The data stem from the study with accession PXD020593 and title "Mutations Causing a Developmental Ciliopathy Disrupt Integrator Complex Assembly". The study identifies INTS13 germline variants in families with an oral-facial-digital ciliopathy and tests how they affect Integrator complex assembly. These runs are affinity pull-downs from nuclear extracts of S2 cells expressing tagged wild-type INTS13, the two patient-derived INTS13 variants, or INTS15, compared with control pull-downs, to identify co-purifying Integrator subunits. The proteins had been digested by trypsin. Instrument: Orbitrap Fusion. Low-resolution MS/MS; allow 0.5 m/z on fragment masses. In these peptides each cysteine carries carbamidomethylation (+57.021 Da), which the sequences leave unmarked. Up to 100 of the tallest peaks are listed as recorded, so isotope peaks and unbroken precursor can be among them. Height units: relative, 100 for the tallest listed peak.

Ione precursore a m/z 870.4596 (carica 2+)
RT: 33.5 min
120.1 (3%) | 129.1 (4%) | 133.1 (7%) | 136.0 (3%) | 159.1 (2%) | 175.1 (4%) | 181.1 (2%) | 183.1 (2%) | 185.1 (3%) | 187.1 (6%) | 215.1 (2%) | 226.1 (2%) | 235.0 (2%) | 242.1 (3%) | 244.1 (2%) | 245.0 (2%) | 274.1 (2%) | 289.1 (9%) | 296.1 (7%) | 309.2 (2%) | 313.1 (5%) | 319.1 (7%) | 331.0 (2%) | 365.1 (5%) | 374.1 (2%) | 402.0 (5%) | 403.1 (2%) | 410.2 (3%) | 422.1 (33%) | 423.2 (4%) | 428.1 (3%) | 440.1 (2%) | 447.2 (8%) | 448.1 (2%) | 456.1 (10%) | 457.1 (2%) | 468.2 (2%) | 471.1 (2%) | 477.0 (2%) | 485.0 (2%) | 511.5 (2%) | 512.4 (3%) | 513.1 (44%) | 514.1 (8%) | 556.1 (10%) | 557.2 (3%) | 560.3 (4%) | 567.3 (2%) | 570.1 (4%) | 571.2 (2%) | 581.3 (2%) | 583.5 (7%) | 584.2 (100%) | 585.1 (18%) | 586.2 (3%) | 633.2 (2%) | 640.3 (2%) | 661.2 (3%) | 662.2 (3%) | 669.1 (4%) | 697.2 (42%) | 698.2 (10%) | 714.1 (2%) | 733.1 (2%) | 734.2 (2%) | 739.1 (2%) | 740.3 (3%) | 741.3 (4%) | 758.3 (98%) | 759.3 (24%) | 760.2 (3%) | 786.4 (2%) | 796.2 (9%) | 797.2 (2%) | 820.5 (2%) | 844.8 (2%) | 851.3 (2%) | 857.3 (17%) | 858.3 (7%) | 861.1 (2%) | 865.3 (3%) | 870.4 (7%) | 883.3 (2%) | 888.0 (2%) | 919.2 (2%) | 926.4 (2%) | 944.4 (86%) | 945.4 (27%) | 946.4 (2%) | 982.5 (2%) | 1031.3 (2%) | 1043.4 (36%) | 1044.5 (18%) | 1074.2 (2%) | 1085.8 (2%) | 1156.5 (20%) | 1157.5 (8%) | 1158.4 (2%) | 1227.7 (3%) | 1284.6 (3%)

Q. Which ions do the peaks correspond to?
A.
- y1, 175.1
- y3, 319.1
- y4, 447.2
- y5, 560.3
- y6, 661.2
- y7, 758.3
- y8, 857.3
- y9, 944.4
- y10, 1043.4
- y11, 1156.5
- y12, 1227.7
- y13, 1284.6
- b2, 183.1
- b3, 296.1
- b4, 456.1
- b5, 513.1
- b6, 584.2
- b7, 697.2
- b8, 796.2
- b9, 883.3
- b10, 982.5
- y2-H2O, 244.1
- y7-H2O, 740.3
- y7-NH3, 741.3
- y9-H2O, 926.4
- b9-H2O, 865.3
- a4, 428.1
- a5, 485.0
- a6, 556.1
- y4 isotope, 448.1
- b4 isotope, 457.1
- b5 isotope, 514.1
- b6 isotope, 585.1
- b7 isotope, 698.2
- y7 isotope, 759.3
- b8 isotope, 797.2
- y8 isotope, 858.3
- y9 isotope, 945.4
- y10 isotope, 1044.5
- y11 isotope, 1157.5

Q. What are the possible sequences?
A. (pyro)-QALCGALVSVPTLQGSR 99%

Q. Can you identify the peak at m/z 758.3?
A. m/z 758.3 is due to y7, that is, the last 7 residues (PTLQGSR), charge 1+.

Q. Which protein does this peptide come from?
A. DnaJ protein homolog 1 (DnaJ-1, Q24133, Drosophila melanogaster), residues 257 to 273.